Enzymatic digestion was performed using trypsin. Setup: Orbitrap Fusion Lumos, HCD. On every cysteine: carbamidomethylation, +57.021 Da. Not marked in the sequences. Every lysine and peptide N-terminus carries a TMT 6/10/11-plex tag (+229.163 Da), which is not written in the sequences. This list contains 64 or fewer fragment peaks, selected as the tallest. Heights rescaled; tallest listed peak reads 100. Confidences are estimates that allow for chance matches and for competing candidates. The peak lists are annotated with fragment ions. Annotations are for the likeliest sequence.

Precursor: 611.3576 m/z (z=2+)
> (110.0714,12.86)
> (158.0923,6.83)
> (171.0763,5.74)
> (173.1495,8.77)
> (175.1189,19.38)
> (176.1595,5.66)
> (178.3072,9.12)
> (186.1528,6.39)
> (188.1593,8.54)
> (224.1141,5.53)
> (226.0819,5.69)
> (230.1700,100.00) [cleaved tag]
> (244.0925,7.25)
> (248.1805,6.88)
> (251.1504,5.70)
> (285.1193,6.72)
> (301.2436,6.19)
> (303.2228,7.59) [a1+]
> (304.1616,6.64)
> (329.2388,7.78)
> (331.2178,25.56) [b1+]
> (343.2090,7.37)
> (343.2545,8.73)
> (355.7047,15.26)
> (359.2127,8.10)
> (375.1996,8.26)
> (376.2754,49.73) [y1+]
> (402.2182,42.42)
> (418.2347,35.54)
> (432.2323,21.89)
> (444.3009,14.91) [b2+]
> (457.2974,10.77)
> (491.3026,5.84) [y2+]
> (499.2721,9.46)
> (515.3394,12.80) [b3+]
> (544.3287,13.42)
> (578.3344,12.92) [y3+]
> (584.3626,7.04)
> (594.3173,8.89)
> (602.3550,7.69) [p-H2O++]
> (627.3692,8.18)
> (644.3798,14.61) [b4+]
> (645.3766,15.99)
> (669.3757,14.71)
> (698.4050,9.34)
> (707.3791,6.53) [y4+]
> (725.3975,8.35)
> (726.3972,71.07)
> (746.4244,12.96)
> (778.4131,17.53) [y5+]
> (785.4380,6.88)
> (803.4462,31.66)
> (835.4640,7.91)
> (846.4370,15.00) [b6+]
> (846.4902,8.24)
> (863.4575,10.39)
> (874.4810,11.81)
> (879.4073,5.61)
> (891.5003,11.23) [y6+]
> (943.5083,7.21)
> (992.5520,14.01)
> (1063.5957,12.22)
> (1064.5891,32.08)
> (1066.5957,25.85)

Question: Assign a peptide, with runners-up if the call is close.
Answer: TLAESDK
Est. probability: 0.99